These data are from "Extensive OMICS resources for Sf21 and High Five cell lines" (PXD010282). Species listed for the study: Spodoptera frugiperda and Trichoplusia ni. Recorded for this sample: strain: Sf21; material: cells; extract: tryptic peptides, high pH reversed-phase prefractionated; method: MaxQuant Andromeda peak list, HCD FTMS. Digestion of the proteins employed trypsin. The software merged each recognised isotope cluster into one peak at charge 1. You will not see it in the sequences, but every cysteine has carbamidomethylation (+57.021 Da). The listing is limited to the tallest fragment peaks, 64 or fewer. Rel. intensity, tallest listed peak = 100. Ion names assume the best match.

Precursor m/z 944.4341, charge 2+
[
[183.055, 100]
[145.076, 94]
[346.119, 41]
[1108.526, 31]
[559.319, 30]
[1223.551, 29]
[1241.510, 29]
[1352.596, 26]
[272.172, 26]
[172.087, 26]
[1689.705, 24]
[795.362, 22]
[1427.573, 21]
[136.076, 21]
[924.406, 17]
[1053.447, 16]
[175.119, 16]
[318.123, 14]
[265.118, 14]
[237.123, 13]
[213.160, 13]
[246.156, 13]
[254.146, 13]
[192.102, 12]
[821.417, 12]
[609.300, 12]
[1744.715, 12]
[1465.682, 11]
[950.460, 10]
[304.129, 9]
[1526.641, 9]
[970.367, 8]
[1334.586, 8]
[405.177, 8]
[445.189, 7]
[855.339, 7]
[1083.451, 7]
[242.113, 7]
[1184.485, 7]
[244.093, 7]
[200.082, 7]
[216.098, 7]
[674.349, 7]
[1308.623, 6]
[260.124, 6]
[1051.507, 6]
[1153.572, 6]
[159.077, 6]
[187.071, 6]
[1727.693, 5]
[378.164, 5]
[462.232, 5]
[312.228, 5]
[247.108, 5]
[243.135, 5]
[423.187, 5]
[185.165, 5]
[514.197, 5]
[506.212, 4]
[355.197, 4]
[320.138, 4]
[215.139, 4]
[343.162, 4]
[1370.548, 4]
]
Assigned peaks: y1 +R (175.119); y2 +P (272.172); y5 +SSI (559.319); y6 +D (674.349); y7 +F (821.417); y8 +E (950.460); y9 +T (1051.507); y10 +G (1108.526); y11 +D (1223.551); y12 +E (1352.596); y13 +L (1465.682); b2 +YT (265.118); b4 +GT (423.187); y12-18 (1334.586); b2-18 (247.108); b3-18 (304.129); b4-18 (405.177); a2 (237.123); int TGT-18 (242.113); int TGT (260.124); int TEF (378.164); Y immonium (136.076)
Match: YTGTLEDGTEFDSSIPR
Confidence in the match: 99%
Modified residues: none
Error: +0.1 ppm
Share of listed intensity explained: 33%
Bond coverage: 12 of 16
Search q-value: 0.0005
Stretches of unproven order: Y1-T2, G3-T4, S13-I15